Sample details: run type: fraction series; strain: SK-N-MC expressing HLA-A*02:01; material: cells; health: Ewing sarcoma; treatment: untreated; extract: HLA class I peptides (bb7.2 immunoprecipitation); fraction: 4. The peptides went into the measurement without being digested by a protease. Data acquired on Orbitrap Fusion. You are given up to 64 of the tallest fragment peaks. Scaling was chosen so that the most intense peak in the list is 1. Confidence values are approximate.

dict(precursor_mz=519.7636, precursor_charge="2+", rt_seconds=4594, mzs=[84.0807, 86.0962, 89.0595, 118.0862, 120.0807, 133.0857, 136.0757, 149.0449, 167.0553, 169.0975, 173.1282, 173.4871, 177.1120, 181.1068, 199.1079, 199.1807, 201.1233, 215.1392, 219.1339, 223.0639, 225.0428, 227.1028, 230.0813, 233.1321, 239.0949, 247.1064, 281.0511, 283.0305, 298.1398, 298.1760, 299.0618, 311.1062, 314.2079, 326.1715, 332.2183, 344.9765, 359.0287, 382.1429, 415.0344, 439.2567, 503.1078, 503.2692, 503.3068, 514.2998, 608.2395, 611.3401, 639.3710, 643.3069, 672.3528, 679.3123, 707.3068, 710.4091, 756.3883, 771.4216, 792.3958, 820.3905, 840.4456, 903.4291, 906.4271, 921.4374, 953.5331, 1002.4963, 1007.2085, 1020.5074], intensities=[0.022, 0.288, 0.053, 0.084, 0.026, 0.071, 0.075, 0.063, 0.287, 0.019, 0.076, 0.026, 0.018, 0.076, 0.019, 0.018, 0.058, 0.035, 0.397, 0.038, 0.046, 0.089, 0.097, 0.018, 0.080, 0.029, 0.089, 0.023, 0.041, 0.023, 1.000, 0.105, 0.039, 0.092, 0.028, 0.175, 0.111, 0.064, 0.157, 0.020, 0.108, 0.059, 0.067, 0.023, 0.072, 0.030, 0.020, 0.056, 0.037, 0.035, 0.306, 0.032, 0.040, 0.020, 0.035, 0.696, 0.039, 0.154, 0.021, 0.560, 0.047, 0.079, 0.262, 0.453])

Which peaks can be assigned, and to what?
  86.0962 L/I immonium
  118.0862 y1
  136.0757 Y immonium
  169.0975 internal AP
  199.1079 internal PE-CO
  201.1233 y2-H2O
  215.1392 internal LT
  219.1339 y2
  227.1028 internal PE
  247.1064 b2-CH4SO
  298.1398 internal APE
  311.1062 b2
  314.2079 y3-H2O
  326.1715 internal PEV
  332.2183 y3
  382.1429 b3
  439.2567 internal PEVL
  608.2395 b5
  639.3710 y6-H2O
  643.3069 b6-CH4SO
  679.3123 a6
  707.3068 b6
  710.4091 y7-H2O
  756.3883 b7-CH4SO
  792.3958 a7
  820.3905 b7
  903.4291 b8-H2O
  921.4374 b8

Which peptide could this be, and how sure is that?
YM(+15.99)APEVLTV
Confidence: firm

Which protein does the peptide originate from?
Citron Rho-interacting kinase (CIT, O14578), residues 263 to 271.

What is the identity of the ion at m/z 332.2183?
Assignment for m/z 332.2183: y3, i.e. the last 3 residues (LTV), charge 1+.

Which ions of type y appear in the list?
y1, y2 and y3.

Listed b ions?
b2, b3, b5, b6, b7 and b8.